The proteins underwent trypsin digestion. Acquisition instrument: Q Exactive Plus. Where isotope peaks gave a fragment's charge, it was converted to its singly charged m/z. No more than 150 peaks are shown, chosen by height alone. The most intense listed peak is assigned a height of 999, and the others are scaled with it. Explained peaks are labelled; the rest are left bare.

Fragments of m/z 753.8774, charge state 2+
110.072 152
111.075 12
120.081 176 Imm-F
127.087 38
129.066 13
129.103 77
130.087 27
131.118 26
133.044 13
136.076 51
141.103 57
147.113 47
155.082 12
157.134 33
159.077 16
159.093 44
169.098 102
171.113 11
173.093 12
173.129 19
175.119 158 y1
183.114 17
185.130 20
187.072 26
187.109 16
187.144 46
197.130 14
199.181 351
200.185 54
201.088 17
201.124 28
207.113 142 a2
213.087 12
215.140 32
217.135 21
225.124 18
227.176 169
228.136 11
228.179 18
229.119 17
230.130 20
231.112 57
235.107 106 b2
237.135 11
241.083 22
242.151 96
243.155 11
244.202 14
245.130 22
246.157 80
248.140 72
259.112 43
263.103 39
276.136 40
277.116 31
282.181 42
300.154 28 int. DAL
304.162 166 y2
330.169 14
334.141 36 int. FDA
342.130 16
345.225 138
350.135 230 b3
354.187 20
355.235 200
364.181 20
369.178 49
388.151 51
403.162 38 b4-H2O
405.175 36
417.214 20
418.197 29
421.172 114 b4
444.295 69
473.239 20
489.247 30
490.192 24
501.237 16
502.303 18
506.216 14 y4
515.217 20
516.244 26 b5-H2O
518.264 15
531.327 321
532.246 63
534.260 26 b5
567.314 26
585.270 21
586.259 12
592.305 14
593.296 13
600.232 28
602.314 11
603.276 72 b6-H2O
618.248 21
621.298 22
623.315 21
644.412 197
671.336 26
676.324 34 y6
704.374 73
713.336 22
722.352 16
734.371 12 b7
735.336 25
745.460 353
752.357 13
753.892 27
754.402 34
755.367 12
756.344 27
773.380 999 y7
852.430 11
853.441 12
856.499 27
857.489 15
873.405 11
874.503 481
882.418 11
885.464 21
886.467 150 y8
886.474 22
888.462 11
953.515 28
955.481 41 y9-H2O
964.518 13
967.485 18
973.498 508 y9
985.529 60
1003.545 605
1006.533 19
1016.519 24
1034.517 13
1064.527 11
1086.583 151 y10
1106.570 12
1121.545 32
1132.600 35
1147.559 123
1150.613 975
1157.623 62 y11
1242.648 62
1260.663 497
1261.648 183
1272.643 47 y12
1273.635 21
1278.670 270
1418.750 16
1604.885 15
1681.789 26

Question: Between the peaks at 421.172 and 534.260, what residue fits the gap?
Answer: Observed 113.088, residue mass 113.084, matched to leucine or isoleucine (L/I).

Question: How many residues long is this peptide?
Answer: The peptide has 14 residues.

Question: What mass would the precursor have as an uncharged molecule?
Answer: Neutral mass = 2 × (m/z − 1.00728) = 1505.740 Da.

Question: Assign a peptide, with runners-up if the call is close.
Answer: SFDALSLPGLSDER
Probability correct: 99%

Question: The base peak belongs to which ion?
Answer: The peak at m/z 773.380 belongs to y7, i.e. the last 7 residues (PGLSDER), charge 1+.

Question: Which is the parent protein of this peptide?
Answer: Exopolyphosphatase (WP5S18C02_35410, A0A6S5KB90), residues 254 to 267; number of other genes with the same peptide: 6.

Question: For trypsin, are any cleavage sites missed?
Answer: It has none.

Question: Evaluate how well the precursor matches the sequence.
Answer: The calculated value is m/z 753.8754, and the resulting error is +2.7 ppm.